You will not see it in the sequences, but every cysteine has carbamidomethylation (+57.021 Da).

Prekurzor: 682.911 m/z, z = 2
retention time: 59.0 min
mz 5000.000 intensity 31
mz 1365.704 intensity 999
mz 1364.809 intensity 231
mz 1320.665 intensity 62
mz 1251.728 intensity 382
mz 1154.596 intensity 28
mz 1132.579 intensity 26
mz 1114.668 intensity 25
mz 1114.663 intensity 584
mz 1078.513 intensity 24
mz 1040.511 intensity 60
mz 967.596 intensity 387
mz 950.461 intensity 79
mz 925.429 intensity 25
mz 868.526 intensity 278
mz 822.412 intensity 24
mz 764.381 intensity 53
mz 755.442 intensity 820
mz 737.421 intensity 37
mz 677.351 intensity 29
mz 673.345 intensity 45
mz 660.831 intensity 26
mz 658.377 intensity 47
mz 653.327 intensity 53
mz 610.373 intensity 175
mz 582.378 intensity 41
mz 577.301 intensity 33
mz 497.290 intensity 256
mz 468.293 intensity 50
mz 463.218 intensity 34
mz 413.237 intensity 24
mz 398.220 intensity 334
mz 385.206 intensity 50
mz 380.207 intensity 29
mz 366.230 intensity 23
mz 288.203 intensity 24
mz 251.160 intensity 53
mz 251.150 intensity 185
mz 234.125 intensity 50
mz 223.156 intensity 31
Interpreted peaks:
223.156,a2
251.150,b2
380.207,b3-H2O
398.220,b3
413.237,internal IPTT
497.290,b4
582.378,a5
610.373,b5
755.442,y7
868.526,y8
967.596,y9
1114.663,y10
1251.728,y11
1364.809,prec
Peptide matches:
  IHFVIPTTIAPR	near certain, 99%
Modifications: none | Elemental formula: C65H105N17O15 | Monoisotopic mass: 1363.7976 Da | Matched intensity: 65% | Bonds covered: 5 of 11 | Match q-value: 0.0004 | Neutral mass: 1363.807 Da | Order not fixed by the main ion series: P6-R12
Probable second peptide in the scan: LTSLWSTLNDSK/2 at m/z 682.86, with y4 463.218, y6 677.351, y7 764.381, y8 950.461

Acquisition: Sample source (organism): Adineta vaga. The sample: material: whole animal soluble protein extract. The protease here was trypsin. Instrument used: timsTOF Pro.